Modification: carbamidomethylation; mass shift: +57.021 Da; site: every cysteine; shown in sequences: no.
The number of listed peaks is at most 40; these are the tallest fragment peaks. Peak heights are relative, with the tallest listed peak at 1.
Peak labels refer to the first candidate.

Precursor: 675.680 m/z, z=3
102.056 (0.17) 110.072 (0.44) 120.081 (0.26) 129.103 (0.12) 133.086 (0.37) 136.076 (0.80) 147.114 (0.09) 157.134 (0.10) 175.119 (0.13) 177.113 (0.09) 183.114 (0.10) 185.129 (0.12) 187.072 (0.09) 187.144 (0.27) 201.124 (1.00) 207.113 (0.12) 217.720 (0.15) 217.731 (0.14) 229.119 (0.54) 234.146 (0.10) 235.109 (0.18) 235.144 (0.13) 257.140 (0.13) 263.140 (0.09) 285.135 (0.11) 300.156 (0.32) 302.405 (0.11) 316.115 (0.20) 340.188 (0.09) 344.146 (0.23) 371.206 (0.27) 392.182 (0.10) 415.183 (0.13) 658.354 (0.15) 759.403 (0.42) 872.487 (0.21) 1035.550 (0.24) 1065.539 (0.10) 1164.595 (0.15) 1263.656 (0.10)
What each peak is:
m/z 147.114: y1
m/z 234.146: y2
m/z 371.206: y3
m/z 658.354: y6
m/z 759.403: y7
m/z 872.487: y8
m/z 1035.550: y9
m/z 1164.595: y10
m/z 1263.656: y11
m/z 229.119: b2
m/z 344.146: b3
m/z 415.183: b4
m/z 129.103: y1-H2O
m/z 201.124: a2
m/z 157.134: internal AI-CO
m/z 185.129: internal AI
m/z 187.072: internal DA
m/z 207.113: internal AY-CO
m/z 235.109: internal AY
m/z 235.144: internal YV-CO
m/z 263.140: internal YV
m/z 300.156: internal DAI
m/z 316.115: internal EDA
m/z 392.182: internal YVE
m/z 102.056: E immonium
m/z 110.072: H immonium
m/z 136.076: Y immonium
Proposed peptides:
1. VEDAIAYVEYITSSIHSK [confident, 99%]
Elemental formula: C91H141N21O31
Calculated mass: 2024.0102 Da
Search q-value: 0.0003
Protein match: DNA polymerase epsilon catalytic subunit A (POLE, Q07864)
Species: Homo sapiens
Observed mass: 2024.018 Da

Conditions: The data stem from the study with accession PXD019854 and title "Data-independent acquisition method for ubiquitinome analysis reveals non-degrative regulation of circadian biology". The sample material stems from Homo sapiens. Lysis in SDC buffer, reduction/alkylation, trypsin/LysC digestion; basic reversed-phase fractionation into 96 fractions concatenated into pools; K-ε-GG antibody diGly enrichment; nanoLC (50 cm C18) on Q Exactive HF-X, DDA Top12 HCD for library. Recorded for this sample: strain: U2OS; material: cells; treatment: MG132 (proteasome inhibitor); dose: 10 µM; time: 4 h; medium: DMEM with 10% fetal bovine serum; extract: diGly (K-ε-GG) antibody enrichment; fraction: pool P2. Enzyme: trypsin. Fragmentation used: HCD.